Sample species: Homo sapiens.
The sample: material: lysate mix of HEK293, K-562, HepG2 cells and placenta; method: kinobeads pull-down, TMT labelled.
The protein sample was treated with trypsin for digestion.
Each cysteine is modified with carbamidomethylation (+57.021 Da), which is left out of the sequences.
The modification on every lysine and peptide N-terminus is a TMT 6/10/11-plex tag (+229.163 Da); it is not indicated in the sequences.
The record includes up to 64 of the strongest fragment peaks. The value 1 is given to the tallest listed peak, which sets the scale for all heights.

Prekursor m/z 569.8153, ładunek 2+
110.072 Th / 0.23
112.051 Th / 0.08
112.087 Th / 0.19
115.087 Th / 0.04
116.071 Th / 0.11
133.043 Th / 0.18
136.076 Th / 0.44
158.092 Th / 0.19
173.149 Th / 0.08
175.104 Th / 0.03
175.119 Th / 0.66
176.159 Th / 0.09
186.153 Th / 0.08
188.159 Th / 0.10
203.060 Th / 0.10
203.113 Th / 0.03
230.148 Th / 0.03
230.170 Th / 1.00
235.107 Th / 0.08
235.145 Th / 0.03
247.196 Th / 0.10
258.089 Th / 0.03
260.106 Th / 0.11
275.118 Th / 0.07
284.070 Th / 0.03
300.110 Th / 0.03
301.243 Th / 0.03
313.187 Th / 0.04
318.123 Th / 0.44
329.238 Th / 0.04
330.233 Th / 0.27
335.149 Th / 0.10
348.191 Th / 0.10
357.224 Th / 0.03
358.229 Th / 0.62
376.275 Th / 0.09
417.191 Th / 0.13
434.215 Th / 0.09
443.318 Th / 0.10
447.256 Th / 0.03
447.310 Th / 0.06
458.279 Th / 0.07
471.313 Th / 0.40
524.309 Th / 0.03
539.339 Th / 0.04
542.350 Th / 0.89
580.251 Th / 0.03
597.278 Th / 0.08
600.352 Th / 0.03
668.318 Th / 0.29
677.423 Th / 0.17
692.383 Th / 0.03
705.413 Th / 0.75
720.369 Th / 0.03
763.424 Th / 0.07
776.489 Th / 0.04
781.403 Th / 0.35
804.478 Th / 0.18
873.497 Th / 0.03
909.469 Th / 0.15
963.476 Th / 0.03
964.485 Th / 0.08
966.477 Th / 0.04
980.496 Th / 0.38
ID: QIAYVCR [99%]
Modifications: only the fixed ones
Monoisotopic mass: 1137.6168 Da
Share of listed intensity explained: 75%
Bond coverage: 6 of 6
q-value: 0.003
Precursor neutral mass: 1137.616 Da
Residues the ladder does not order: none
Interpreted peaks:
230.170,tag ion
542.350,b3
705.413,b4
175.119,y1
358.229,b1
136.076,Y immonium
318.123,y2-NH3
471.313,b2
781.403,y6
668.318,y5
330.233,a1
112.087,R-NH3 immonium
158.092,y1-NH3
804.478,b5
133.043,C(cam) immonium
677.423,a4
417.191,y3-NH3
260.106,VC internal
443.318,a2
348.191,IAY internal
335.149,y2
434.215,y3
597.278,y4
235.107,AY internal
776.489,a5
580.251,y4-NH3